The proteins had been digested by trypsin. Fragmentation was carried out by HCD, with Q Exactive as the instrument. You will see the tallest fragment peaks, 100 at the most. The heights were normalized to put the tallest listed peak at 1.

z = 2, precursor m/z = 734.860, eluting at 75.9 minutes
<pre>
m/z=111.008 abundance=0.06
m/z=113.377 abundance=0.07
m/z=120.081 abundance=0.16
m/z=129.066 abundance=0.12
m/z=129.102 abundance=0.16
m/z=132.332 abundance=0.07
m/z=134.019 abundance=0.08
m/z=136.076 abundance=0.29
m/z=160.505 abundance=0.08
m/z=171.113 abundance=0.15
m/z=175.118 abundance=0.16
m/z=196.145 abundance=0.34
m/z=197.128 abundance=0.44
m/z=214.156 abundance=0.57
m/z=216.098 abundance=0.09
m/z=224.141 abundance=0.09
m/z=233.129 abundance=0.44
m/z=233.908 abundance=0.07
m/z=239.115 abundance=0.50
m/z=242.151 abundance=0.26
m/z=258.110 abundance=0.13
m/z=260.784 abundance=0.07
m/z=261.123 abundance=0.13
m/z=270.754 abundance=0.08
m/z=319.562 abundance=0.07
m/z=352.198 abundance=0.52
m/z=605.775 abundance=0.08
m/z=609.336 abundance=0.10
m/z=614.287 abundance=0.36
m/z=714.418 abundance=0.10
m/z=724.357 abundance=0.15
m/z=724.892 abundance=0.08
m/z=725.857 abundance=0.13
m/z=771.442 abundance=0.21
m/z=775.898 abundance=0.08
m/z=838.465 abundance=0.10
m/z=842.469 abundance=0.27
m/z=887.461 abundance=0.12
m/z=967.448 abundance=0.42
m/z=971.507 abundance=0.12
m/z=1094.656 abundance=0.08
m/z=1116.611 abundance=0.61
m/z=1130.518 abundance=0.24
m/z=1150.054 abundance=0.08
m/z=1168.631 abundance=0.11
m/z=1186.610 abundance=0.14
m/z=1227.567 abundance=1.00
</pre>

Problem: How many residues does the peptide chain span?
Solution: 12 residues long.

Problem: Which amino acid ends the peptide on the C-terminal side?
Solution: R = arginine.

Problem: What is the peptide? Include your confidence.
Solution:
#1 QLPYNEDSYLAR, very strong, 99%

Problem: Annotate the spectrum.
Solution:
136.08: immonium Y
175.12: y1+
214.16: a2+
224.14: b2-H2O+
242.15: b2+
605.78: y10-NH3++
609.34: y5+
614.29: y10++
724.36: y6+
725.86: parent-H2O++
967.45: y8+
1130.52: y9+
1227.57: y10+
Probably co-isolated: VALSQEAGPETVLR, charge 2, m/z 735.40; its peaks: b2+ 171.11, y6+ 714.42, y7+ 771.44, y8+ 842.47, y11+ 1186.61